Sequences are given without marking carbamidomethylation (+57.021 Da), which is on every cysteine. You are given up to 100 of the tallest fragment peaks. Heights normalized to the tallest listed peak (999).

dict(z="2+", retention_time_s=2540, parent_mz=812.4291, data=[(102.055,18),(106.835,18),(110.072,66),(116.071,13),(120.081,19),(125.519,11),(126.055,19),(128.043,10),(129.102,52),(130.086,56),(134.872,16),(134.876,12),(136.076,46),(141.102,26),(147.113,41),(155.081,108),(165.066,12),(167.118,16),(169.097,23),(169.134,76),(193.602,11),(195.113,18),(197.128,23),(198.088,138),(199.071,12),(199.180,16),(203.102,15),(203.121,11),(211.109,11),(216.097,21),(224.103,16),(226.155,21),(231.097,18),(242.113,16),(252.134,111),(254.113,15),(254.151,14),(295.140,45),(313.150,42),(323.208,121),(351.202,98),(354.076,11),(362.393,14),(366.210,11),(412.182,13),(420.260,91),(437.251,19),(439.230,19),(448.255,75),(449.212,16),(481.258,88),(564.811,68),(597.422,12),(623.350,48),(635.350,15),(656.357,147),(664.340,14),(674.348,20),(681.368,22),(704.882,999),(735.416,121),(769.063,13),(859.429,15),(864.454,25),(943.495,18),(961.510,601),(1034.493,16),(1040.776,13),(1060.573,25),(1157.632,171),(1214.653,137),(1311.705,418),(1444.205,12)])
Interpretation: GSAPPGPVPEGQIRVY
Certainty: almost certain, 99%
PTMs: none
Monoisotopic mass: 1622.8417 Da
Error: +1.2 ppm
Matched intensity: 78%
Bond coverage: 9 of 15
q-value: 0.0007
From protein: Glutathione S-transferase omega-1 (Gsto1, O09131)
Location: 12-27
Protein's organism: Mus musculus
Measured neutral mass: 1622.844 Da
Cleavage: one end was not made by the enzyme
Order taken from the database: G1-A3, G11-I13, R14-Y16
Fragment matches: 102.055: E immonium | 136.076: Y immonium | 141.102: internal AP-CO | 155.081: internal PG | 167.118: internal PP-CO | 169.097: internal AP | 169.134: internal PV-CO | 195.113: internal PP | 197.128: internal PV | 198.088: b3-H2O | 216.097: b3 | 252.134: internal PPG | 254.151: internal GPV | 295.140: b4-H2O | 313.150: b4 | 351.202: internal PGPV | 412.182: internal PEGQ | 437.251: y3 | 448.255: internal PPGPV | 449.212: b6-H2O | 481.258: y8^2+ | 656.357: y12^2+ | 681.368: internal PEGQIR | 704.882: y13^2+ | 735.416: y6 | 864.454: y7 | 943.495: y8-H2O | 961.510: y8 | 1060.573: y9 | 1157.632: y10 | 1214.653: y11 | 1311.705: y12

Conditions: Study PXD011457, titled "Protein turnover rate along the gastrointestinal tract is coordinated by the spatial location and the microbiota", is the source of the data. The analysed material came from Mus musculus. Enzyme: trypsin. Dissociation method: HCD.